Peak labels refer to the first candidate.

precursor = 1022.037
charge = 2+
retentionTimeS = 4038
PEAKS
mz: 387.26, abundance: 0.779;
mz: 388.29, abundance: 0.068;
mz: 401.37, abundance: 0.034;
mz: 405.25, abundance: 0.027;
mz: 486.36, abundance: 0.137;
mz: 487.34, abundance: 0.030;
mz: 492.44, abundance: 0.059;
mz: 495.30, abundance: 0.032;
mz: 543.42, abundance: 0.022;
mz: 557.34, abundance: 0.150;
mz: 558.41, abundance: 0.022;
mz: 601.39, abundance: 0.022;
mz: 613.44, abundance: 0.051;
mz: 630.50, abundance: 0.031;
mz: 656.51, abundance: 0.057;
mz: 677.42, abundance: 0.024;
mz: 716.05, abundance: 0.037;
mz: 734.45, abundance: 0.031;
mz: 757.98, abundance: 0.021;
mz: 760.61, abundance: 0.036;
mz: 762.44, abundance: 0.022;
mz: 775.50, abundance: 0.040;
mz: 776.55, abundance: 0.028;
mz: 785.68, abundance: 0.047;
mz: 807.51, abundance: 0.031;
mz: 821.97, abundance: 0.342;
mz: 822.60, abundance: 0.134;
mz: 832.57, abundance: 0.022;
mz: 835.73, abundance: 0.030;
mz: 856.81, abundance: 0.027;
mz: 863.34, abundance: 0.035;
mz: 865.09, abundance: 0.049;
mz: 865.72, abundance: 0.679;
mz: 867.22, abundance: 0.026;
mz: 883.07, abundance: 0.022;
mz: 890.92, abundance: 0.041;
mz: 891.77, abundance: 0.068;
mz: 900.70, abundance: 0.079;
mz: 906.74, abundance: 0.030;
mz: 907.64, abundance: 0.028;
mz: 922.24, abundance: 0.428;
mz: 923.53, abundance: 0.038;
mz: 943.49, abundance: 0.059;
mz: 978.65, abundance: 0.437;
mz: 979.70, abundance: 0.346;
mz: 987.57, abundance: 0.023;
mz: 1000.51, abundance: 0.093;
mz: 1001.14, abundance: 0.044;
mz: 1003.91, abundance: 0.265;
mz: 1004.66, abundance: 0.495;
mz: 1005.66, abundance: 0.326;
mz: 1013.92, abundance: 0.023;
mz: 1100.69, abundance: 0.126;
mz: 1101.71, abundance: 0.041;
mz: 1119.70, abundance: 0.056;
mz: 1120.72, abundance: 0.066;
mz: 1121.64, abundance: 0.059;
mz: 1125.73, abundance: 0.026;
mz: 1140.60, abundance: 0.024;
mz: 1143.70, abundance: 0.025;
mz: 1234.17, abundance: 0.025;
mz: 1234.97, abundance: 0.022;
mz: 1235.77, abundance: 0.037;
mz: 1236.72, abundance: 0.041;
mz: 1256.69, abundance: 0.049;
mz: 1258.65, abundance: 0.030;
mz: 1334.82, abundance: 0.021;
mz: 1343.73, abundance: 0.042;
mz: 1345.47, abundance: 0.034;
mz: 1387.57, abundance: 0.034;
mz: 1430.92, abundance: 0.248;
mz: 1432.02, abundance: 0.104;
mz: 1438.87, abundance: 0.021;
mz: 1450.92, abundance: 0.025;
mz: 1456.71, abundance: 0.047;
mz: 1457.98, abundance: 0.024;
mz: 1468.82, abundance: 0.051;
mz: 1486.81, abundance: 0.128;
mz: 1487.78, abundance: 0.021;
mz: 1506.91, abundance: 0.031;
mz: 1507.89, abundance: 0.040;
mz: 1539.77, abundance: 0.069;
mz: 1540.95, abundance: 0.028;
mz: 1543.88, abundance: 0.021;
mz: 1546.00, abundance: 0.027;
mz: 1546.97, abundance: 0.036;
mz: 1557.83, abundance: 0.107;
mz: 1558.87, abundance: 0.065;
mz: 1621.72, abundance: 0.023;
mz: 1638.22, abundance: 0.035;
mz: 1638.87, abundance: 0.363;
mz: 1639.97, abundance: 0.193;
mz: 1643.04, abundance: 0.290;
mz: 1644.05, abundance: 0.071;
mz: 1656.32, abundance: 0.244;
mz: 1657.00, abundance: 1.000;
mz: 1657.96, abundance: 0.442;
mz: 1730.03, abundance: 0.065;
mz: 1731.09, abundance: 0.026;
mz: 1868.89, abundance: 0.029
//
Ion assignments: no ion series assigned
Best hit: no confident match

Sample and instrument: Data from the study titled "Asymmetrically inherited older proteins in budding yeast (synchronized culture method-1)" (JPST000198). Sampled organism(s): Saccharomyces cerevisiae. Digestion was done with trypsin. Instrument = LTQ Orbitrap. MS2 resolution: low (0.5 m/z tolerance).